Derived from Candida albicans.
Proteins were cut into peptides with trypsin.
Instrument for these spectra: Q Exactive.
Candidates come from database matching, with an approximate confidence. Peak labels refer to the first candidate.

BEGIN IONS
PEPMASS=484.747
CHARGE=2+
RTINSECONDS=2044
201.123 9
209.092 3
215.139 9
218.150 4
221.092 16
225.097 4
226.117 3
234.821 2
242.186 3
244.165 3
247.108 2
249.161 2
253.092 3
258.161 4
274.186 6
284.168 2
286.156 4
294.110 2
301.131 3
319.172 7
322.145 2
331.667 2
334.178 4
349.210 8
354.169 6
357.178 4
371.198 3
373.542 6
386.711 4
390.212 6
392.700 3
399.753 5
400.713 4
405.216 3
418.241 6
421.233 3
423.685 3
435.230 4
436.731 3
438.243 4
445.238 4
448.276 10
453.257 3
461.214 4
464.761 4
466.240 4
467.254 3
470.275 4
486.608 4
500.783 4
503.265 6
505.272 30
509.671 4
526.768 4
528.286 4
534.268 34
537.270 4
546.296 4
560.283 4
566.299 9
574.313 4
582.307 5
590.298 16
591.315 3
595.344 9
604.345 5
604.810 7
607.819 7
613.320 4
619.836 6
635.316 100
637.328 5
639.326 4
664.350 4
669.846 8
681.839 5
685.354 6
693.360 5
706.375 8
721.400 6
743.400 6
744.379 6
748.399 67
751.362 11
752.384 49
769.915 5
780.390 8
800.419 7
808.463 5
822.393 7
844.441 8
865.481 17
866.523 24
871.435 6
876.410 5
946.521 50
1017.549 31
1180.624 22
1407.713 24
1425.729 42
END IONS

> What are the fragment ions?
390.21 [y3 +GWK], 534.27 [y5 +GS], 635.32 [y6 +T], 748.40 [y7 +I], 221.09 [b2 +GY], 334.18 [b3 +I], 435.23 [b4 +T], 822.39 [b8]

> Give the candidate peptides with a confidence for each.
  GYITGSGWK (prob. 90%)